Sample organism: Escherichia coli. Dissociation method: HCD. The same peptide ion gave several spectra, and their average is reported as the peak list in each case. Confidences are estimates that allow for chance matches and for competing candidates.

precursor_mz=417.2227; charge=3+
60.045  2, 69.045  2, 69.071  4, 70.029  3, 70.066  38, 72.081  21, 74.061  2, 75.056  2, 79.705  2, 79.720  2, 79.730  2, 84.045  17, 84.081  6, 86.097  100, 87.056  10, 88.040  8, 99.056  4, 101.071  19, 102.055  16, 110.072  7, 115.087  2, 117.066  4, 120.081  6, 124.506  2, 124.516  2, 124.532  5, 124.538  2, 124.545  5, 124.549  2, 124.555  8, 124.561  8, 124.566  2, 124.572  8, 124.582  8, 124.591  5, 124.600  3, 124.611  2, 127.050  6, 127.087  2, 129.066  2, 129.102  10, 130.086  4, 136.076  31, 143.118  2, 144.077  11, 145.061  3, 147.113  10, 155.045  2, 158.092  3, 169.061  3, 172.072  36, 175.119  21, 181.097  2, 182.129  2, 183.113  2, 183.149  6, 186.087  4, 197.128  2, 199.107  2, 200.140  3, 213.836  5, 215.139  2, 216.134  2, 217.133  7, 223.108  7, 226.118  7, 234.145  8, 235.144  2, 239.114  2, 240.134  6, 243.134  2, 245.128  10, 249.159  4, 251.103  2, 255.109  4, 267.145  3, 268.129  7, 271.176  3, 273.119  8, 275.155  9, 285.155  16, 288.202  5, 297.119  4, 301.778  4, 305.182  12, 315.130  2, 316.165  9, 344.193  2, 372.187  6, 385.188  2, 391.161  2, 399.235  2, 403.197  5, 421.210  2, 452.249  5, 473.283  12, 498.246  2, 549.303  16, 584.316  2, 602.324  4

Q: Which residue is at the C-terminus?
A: R = arginine.

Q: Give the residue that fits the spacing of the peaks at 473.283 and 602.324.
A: The gap comes to 129.041. The residue that fits is glutamate (E), residue mass 129.043.

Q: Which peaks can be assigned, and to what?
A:
175.119 → y1 +R
288.202 → y2 +L
473.283 → y4 +GQ
602.324 → y5 +E
145.061 → b2 +GS
273.119 → b3 +Q
372.187 → b4 +V
158.092 → y1-NH3
271.176 → y2-NH3
399.235 → y3-NH3
584.316 → y5-H2O
127.050 → b2-H2O
255.109 → b3-H2O
117.066 → a2
344.193 → a4
297.119 → int(EGQ-H2O)
315.130 → int(EGQ)
60.045 → Imm-S
72.081 → Imm-V
84.045 → Imm-E-H2O
86.097 → Imm-L/I
101.071 → Imm-Q
102.055 → Imm-E
136.076 → Imm-Y

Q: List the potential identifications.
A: GSQVYIEGQLR
Chance of being right: 0.99
Also possible: -

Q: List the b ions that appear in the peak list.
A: b2, b3 and b4.

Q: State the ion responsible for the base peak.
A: For m/z 86.097, the assignment is Imm-L/I: the immonium ion of leucine or isoleucine.